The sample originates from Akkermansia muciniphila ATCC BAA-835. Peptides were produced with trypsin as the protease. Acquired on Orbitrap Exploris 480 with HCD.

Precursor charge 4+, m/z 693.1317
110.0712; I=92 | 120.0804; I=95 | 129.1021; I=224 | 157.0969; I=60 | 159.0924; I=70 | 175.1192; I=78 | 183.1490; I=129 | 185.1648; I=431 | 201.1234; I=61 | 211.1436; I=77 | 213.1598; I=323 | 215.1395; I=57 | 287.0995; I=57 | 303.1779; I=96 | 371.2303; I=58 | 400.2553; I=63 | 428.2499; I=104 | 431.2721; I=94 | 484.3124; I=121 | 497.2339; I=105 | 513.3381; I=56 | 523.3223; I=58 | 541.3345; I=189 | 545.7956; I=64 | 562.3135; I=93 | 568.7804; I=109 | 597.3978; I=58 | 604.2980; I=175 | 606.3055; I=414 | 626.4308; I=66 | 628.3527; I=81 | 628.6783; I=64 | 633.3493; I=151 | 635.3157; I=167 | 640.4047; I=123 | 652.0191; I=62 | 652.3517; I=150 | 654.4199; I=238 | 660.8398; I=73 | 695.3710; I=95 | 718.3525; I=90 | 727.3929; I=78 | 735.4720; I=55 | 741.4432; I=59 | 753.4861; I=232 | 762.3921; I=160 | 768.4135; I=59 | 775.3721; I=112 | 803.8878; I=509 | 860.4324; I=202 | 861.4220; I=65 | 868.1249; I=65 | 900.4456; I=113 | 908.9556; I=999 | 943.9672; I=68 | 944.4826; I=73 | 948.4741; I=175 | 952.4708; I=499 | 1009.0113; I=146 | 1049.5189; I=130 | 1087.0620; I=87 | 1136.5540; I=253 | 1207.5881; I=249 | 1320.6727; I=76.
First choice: IVITGIGVISPLGNDLASTWEAMKAGR [0.99]
Theoretical neutral mass: 2768.4895 Da
Cleavages seen: 22 of 26
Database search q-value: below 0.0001
Taxon: Akkermansia muciniphila
Peak labels: {"GV-CO internal": 129.1021, "GV internal": 157.0969, "W immonium": 159.0924, "y1": 175.1192, "PL-CO internal": 183.1490, "a2": 185.1648, "IS internal": 201.1234, "PL internal": 211.1436, "b2": 213.1598, "IT internal": 215.1395, "GND internal": 287.0995, "y3": 303.1779, "VITG internal": 371.2303, "y4": 431.2721, "b5": 484.3124, "PLGND internal": 497.2339, "y5": 562.3135, "y10^2": 568.7804, "b6": 597.3978, "y11^2": 604.2980, "y17^3": 606.3055, "y6": 633.3493, "y18^3": 635.3157, "b7": 654.4199, "y12^2": 660.8398, "y13^2": 718.3525, "b8-H2O": 735.4720, "b8": 753.4861, "y7": 762.3921, "y14^2": 775.3721, "y15^2": 803.8878, "y16^2": 860.4324, "y17-NH3^2": 900.4456, "y17^2": 908.9556, "y8": 948.4741, "y18^2": 952.4708, "y19^2": 1009.0113, "y9": 1049.5189, "y21^2": 1087.0620, "y10": 1136.5540, "y11": 1207.5881, "y12": 1320.6727}